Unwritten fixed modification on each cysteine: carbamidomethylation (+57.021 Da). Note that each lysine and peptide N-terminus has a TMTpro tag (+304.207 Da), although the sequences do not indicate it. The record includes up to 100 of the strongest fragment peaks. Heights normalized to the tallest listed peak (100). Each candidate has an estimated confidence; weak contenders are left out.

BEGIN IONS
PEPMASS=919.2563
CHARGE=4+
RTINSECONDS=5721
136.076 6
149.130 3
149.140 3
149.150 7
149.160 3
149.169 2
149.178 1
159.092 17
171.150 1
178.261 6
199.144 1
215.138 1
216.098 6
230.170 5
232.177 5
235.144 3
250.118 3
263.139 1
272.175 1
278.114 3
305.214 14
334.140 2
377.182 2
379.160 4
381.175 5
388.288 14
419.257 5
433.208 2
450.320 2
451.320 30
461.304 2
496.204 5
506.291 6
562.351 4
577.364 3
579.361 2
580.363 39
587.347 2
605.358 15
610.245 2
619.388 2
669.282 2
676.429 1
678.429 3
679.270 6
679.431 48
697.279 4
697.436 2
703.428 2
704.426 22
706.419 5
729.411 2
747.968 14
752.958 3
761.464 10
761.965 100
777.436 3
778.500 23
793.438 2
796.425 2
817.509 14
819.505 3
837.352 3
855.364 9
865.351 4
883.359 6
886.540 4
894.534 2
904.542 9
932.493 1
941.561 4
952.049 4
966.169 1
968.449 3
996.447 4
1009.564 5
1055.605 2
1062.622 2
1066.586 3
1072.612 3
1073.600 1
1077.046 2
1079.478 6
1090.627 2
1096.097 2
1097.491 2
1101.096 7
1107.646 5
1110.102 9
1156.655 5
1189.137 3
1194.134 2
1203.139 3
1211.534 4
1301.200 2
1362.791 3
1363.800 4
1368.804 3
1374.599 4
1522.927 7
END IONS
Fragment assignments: 136.076 = imm Y, 159.092 = imm W, 171.150 = internal VV-CO, 199.144 = internal VV, 215.138 = internal IT, 216.098 = internal TN, 235.144 = internal YV-CO, 250.118 = internal NY-CO, 263.139 = internal YV, 278.114 = internal NY, 305.214 = whole tag, 377.182 = internal NYV, 379.160 = internal TNY, 381.175 = internal PPAD, 419.257 = b1, 451.320 = y1, 496.204 = internal PPADD, 506.291 = b2, 562.351 = y2-H2O, 577.364 = a3, 580.363 = y2, 587.347 = b3-H2O, 605.358 = b3, 619.388 = internal WK, 676.429 = a4, 679.431 = y3, 704.426 = b4, 706.419 = internal SWK, 752.958 = b8-H2O++, 761.965 = b8++, 778.500 = y4, 817.509 = b5, 819.505 = internal ISWK, 886.540 = b6-H2O, 894.534 = b11++, 904.542 = b6, 941.561 = y5, 952.049 = b12++, 1009.564 = b13++, 1055.605 = y6, 1062.622 = a7, 1066.586 = b15++, 1072.612 = b7-H2O, 1073.600 = b7-NH3, 1090.627 = b7, 1101.096 = b16-H2O++, 1110.102 = b16++, 1156.655 = y7, 1194.134 = b17-H2O++, 1203.139 = b17++, 1301.200 = b19-H2O++, 1522.927 = b8
Top candidate: NSVVISWKPPADDGGSWITNYVVEK
Conf.: very strong, 99%
Competing matches: none in contention
Modifications: only the fixed ones | Elemental formula: C150[13C]21H264N34[15N]6O48 | Monoisotopic mass: 3672.9973 Da | Explained intensity: 72% | Bonds covered: 21 of 24 | Neutral mass: 3672.996 Da | Order not shown by the fragments: P9-A11

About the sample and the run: The sample originates from Mus musculus. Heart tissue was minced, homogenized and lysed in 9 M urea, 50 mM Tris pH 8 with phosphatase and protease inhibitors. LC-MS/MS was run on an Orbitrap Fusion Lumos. Sample conditions: material: heart. Enzymatic digestion was performed using trypsin. Run on Orbitrap Fusion Lumos, fragmented with HCD.